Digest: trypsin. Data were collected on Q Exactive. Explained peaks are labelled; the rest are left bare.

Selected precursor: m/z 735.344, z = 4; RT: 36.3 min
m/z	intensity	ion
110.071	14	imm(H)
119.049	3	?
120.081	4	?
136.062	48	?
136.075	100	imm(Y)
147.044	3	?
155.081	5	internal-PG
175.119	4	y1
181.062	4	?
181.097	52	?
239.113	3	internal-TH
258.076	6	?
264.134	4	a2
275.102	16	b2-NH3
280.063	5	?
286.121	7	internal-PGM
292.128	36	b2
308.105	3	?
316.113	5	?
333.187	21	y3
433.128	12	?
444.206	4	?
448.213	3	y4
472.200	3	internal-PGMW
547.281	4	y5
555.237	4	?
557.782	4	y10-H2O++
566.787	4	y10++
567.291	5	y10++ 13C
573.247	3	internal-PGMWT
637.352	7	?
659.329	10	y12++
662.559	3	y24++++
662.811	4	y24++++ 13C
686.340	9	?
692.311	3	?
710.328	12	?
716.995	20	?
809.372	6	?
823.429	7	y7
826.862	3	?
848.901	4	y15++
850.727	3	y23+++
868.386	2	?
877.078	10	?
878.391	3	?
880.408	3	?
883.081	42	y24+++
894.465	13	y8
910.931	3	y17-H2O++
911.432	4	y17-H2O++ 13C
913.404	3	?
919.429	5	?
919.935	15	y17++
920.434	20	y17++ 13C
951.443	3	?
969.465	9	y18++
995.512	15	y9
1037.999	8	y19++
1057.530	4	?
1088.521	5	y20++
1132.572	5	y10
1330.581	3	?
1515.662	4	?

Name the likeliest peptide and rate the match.
YQPGMWTHVAATYDGQHTALYVDGTR
Probability correct: 99%